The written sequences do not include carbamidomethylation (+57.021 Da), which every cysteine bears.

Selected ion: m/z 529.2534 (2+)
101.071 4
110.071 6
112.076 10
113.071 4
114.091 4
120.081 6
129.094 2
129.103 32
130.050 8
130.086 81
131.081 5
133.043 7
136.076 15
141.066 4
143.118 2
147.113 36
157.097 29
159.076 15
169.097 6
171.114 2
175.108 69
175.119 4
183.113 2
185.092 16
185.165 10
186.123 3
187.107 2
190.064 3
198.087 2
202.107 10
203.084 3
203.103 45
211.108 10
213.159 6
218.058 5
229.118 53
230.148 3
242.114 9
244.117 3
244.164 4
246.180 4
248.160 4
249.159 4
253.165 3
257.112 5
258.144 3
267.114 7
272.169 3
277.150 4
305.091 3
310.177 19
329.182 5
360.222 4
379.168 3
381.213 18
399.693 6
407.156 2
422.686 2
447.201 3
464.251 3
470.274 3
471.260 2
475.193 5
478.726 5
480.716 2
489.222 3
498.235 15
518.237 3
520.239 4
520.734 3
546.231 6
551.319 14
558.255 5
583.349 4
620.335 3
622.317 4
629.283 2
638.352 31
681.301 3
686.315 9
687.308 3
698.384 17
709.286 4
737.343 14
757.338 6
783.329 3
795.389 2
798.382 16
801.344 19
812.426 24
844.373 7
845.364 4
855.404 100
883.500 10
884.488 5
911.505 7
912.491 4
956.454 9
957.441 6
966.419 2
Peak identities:
y1-H2O 129.103
y1-NH3 130.086
TG-CO internal 131.081
imm(C(cam)) 133.043
imm(Y) 136.076
TG-H2O internal 141.066
GL-CO internal 143.118
y1 147.113
TG internal 159.076
GL internal 171.114
a2 175.108
b2-H2O 185.092
GC-CO internal 190.064
b2 203.103
GC internal 218.058
b3-H2O 242.114
SGL internal 258.144
GCS internal 305.091
y2 310.177
SGLA internal 329.182
y3 381.213
y7++ 399.693
y9++ 478.726
y5 551.319
y6-H2O 620.335
y6 638.352
y7 798.382
y8 855.404
y9 956.454
Top hit: TTGCSGLAYK (confident)
Elemental formula: C44H72N12O16S | Calculated monoisotopic mass: 1056.4910 Da | Matched intensity: 56% | Cleavages seen: 8 of 9 | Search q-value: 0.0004 | Protein's organism: Burkholderia thailandensis | Precursor neutral mass: 1056.492 Da

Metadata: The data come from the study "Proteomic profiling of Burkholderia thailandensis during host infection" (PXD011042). Species in the dataset: Homo sapiens and Burkholderia thailandensis. Sample conditions: extract: total lysate (input); fraction: gel band 10. Protease: trypsin. Acquisition instrument: Q Exactive.